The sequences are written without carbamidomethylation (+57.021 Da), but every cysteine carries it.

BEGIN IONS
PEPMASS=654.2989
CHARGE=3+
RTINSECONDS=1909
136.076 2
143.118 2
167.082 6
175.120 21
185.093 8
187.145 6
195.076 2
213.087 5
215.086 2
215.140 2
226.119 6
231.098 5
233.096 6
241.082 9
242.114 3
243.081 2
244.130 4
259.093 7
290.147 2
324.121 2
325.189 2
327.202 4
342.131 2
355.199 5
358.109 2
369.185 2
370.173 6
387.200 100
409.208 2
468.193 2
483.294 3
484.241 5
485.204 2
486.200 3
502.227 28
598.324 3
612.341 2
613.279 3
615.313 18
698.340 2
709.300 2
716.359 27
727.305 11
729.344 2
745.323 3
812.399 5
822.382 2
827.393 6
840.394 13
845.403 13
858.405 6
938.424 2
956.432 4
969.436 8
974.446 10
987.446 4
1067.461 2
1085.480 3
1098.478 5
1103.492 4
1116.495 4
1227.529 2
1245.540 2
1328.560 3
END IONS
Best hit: EMDKPSGIEEETIDPDR (99%)
Modified residues: none
Theoretical neutral mass: 1959.8732 Da
Precursor error: +0.9 ppm
Intensity explained: 88%
Backbone bonds with an ion: 11 of 16
Source protein: Nucleoporin Nup54 alpha-helical domain-containing protein (FUG_LOCUS187944, A0A2H3FTC9)
Position in protein: 270-286
Organism: Gibberella zeae
Measured neutral mass: 1959.875 Da
Peak identities: 175.120 -> y1; 290.147 -> y2; 387.200 -> y3; 502.227 -> y4; 615.313 -> y5; 716.359 -> y6; 845.403 -> y7; 974.446 -> y8; 1103.492 -> y9; 729.344 -> y13++; 745.323 -> b7; 858.405 -> b8; 987.446 -> b9; 1116.495 -> b10; 1245.540 -> b11; 370.173 -> y3-NH3; 485.204 -> y4-NH3; 827.393 -> y7-H2O; 956.432 -> y8-H2O; 1085.480 -> y9-H2O; 243.081 -> b2-H2O; 358.109 -> b3-H2O; 486.200 -> b4-H2O; 727.305 -> b7-H2O; 840.394 -> b8-H2O; 969.436 -> b9-H2O; 1098.478 -> b10-H2O; 1227.529 -> b11-H2O; 1328.560 -> b12-H2O; 233.096 -> a2; 167.082 -> internal PS-H2O; 185.093 -> internal PS; 187.145 -> internal TI-CO; 213.087 -> internal DP; 215.140 -> internal TI; 231.098 -> internal ET; 241.082 -> internal EE-H2O; 242.114 -> internal PSG; 244.130 -> internal DK; 259.093 -> internal EE; 355.199 -> internal PSGI; 484.241 -> internal PSGIE

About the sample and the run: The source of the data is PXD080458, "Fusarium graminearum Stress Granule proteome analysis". Organism of origin: Fusarium graminearum. Proteolytic enzyme: trypsin. The measurements were made on Q Exactive.